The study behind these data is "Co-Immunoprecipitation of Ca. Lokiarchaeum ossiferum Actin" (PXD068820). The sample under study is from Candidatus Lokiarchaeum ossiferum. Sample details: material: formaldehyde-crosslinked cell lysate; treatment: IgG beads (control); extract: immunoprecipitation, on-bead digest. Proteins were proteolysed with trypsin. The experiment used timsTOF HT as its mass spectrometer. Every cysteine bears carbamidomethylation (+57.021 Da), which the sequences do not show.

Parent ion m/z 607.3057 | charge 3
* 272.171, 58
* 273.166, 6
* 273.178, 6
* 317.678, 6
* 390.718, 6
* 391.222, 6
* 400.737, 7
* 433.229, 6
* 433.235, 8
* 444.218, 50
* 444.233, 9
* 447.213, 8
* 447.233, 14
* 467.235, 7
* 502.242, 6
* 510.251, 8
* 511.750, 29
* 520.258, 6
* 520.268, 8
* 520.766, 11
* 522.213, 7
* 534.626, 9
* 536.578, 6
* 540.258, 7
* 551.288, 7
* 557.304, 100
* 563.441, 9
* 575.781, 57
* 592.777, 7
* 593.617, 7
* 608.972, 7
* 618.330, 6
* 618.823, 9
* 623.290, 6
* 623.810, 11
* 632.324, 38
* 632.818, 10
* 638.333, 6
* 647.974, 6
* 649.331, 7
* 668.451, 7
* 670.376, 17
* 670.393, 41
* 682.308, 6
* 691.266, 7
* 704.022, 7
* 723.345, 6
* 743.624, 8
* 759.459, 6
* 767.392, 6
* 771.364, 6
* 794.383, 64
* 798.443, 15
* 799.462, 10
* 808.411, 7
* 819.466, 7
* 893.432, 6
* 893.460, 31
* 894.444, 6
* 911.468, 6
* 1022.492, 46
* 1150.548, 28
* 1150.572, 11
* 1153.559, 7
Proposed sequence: YFRPTEVEQLLGDPR
Match confidence: highly likely
Chemical formula: C82H126N22O25; Error: -17.1 ppm; Bonds covered: 8 of 14; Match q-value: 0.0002; Protein: GDP-mannose 4,6-dehydratase (gmd, A0ABY6HZN3)
What each peak is:
272.171 → y2
444.218 → y4
557.304 → y5
670.393 → y6
798.443 → y7
467.235 → b3
794.383 → b6
893.460 → b7
447.233 → b7^2
1022.492 → b8
511.750 → b8^2
1150.548 → b9
575.781 → b9^2
632.324 → b10^2
390.718 → y7-18^2
623.810 → b10-17^2